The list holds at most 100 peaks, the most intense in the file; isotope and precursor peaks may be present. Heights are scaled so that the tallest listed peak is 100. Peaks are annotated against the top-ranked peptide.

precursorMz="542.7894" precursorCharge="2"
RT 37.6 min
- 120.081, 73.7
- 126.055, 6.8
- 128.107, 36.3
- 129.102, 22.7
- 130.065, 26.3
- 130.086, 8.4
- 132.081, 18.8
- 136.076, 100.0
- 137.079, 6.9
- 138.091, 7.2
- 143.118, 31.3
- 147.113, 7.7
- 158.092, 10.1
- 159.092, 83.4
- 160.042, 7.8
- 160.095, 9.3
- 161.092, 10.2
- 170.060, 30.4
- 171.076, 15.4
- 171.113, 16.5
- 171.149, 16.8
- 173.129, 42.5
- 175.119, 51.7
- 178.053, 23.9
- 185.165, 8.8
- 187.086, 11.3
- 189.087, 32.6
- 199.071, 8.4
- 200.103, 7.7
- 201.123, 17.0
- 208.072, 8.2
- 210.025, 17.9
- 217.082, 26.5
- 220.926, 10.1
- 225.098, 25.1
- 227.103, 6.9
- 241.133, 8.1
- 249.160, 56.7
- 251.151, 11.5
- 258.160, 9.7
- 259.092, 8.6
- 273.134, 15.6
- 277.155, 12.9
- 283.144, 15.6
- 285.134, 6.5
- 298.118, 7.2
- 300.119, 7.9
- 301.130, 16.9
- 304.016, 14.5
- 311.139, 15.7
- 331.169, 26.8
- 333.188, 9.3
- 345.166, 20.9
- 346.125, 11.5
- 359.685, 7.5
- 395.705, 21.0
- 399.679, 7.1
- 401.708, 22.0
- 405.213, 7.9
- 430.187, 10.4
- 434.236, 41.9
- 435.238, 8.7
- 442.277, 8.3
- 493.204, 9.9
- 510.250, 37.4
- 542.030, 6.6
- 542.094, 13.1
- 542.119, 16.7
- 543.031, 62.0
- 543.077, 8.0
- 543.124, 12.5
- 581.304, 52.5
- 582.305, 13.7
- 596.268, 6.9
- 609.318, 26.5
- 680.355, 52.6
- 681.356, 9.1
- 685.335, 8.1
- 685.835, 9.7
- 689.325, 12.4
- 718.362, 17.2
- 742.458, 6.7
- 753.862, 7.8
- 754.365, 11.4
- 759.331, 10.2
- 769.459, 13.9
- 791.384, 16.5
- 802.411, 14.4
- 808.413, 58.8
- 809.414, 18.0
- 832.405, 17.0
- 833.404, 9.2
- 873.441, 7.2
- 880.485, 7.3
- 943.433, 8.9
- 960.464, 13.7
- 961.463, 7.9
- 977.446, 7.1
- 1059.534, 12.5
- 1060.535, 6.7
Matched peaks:
175.119	y1 +R
510.250	y4 +GMF
609.318	y5 +V
680.355	y6 +A
808.413	y7 +Q
277.155	b2 +YL
405.213	b3 +Q
158.092	y1-NH3
791.384	y7-NH3
249.160	a2
120.081	immonium F
136.076	immonium Y
137.079	immonium Y M+1
681.356	y6 M+1
809.414	y7 M+1
Suggested sequence: YLQAVGMFR (confidence 90%)
Error: +9.9 ppm
Share of listed intensity explained: 29%
Cleavages seen: 5 of 8
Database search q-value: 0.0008
Organism: Homo sapiens
Observed mass: 1083.564 Da
Residues the ladder does not order: Y1-L2, G6-F8
Further peaks fit a co-eluting peptide: VTSEELHYFVQNHFTSAR (4+), giving b2 201.123, y3 333.188, y4 434.236, y5 581.304, y6 718.362, y7 832.405, y8 960.464, y9 1059.534

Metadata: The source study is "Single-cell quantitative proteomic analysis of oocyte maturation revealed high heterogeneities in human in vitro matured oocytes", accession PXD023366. Origin (species): Homo sapiens. Enzyme: trypsin. The instrument in this experiment was Q Exactive HF; ions were fragmented by HCD.